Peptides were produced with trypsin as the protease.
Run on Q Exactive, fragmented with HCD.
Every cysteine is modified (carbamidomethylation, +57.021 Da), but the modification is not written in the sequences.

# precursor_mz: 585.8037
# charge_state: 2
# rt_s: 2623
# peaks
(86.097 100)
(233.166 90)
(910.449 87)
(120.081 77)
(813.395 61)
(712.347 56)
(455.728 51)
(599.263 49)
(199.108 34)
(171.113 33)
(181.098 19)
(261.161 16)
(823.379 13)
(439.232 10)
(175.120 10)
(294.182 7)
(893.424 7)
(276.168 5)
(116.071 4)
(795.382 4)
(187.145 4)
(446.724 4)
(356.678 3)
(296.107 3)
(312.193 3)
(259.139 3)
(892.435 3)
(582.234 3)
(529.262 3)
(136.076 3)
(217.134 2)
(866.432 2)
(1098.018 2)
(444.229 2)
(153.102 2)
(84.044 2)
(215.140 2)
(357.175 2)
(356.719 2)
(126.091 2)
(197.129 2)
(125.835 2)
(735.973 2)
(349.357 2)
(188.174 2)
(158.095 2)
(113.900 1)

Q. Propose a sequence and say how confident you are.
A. IFPTICYTR - 0.99

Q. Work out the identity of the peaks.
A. 86.10 imm L/I, 120.08 imm F, 136.08 imm Y, 158.10 y1-NH3, 171.11 internal PT-CO, 175.12 y1, 181.10 internal PT-H2O, 187.15 internal TI-CO, 197.13 internal TI-H2O, 199.11 internal PT, 215.14 internal TI, 233.17 a2, 259.14 y2-NH3, 261.16 b2, 276.17 y2, 294.18 internal PTI-H2O, 312.19 internal PTI, 356.68 y5(2+), 439.23 y3, 446.72 y7-H2O(2+), 455.73 y7(2+), 529.26 y8(2+), 582.23 y4-NH3, 599.26 y4, 712.35 y5, 795.38 y6-H2O, 813.40 y6, 892.44 y7-H2O, 893.42 y7-NH3, 910.45 y7

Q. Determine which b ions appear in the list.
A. b2.

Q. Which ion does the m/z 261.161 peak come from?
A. The identity of the m/z 261.161 peak is b2: the first 2 residues (IF), charge 1+.

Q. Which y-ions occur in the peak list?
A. y1, y2, y3, y4, y5, y6, y7 and y8.